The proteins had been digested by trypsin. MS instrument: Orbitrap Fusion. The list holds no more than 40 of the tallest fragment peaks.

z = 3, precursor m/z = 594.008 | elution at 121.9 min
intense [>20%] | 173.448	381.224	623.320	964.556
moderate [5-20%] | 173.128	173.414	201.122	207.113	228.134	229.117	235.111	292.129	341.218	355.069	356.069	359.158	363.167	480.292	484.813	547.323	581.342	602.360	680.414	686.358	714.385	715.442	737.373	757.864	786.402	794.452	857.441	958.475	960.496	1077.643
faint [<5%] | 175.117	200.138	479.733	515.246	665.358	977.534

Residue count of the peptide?
Length: 17 residues.

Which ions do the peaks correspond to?
381.224 y3
964.556 y9
292.129 b3
794.452 y7
581.342 y5
1077.643 y10
341.218 LNL internal
480.292 y4
363.167 b4
680.414 y6
686.358 b7-NH3

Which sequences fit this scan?
#1 GAYALNLLGLNVTVPHK [99%]